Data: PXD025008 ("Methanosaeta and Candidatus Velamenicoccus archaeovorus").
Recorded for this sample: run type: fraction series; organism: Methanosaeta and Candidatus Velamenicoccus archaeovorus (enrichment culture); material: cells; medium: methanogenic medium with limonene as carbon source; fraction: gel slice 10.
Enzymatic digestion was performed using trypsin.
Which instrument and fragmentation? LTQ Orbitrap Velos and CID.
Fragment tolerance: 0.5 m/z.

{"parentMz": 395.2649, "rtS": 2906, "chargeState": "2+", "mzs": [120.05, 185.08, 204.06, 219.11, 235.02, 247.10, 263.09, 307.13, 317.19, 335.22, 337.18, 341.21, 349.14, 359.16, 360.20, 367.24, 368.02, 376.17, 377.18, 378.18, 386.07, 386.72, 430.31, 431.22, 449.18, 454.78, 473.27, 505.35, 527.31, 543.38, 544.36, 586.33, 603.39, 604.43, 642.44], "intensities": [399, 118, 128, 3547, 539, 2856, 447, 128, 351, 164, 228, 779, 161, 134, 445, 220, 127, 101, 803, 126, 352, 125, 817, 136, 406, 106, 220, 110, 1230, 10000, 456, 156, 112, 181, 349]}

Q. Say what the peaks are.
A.
317.19 y3 +IGK
430.31 y4 +I
543.38 y5 +L
642.44 y6 +V
247.10 b2 +FV
360.20 b3 +L
473.27 b4 +I
219.11 a2
431.22 y4 iso1
544.36 y5 iso1

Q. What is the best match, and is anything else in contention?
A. FVLIIGK
Confidence: 0.99

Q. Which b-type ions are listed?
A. b2, b3 and b4.

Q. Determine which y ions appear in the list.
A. y3, y4, y5 and y6.

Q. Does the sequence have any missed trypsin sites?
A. None were missed.